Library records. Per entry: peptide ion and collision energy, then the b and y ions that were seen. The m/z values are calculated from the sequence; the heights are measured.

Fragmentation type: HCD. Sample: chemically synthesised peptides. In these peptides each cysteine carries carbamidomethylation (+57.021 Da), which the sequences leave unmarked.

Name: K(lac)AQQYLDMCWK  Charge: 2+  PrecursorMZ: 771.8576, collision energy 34
{147.113, 100} (y1)
{272.160, 31} (b2)
{333.192, 93} (y2)
{400.219, 37} (b3)
{528.278, 42} (b4)

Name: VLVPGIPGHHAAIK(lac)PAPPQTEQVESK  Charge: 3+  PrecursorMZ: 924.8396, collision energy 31
{147.113, 15} (y1)
{213.160, 100} (b2)
{234.145, 12} (y2)
{312.228, 25} (b3)
{363.187, 3} (y3)
{409.281, 5} (b4)
{466.302, 1} (b5)
{571.788, 31} (y10++)
{579.386, 7} (b6)
{590.314, 2} (y5)
{655.833, 9} (y12++)
{719.357, 1} (y6)
{755.891, 8} (y13++)
{948.463, 4} (y8)
{1007.578, 2} (b10)
{1020.529, 8} (y18++)
{1045.516, 2} (y9)
{1097.566, 19} (y20++)
{1142.569, 32} (y10)
{1213.606, 4} (y11)
{1231.145, 12} (y23++)
{1310.659, 24} (y12)
{1337.222, 3} (y25++)
{1510.775, 1} (y13)
{1630.943, 1} (b16)
{1902.992, 1} (y17)

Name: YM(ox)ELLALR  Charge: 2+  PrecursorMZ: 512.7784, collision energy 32
{175.119, 20} (y1)
{236.666, 1} (y4++)
{288.203, 10} (y2)
{293.208, 1} (y5++)
{311.106, 23} (b2)
{359.240, 21} (y3)
{431.247, 3} (y7++)
{440.149, 15} (b3)
{472.324, 33} (y4)
{553.233, 5} (b4)
{585.408, 30} (y5)
{714.451, 100} (y6)
{737.354, 1} (b6)
{850.438, 1} (b7)
{861.486, 13} (y7)

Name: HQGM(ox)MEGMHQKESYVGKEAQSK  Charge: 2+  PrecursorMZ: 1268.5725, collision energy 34
{147.113, 33} (y1)
{234.145, 95} (y2)
{266.125, 44} (b2)
{323.146, 18} (b3)
{362.203, 53} (y3)
{433.241, 100} (y4)
{562.283, 80} (y5)

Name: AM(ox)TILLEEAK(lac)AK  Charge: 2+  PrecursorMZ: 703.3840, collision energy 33
{147.113, 29} (y1)
{218.150, 23} (y2)
{219.080, 44} (b2)
{320.127, 43} (b3)
{418.266, 23} (y3)
{433.212, 11} (b4)
{489.303, 22} (y4)
{618.346, 22} (y5)
{747.388, 41} (y6)
{860.472, 75} (y7)
{973.556, 100} (y8)
{1086.641, 26} (y9)
{1187.688, 39} (y10)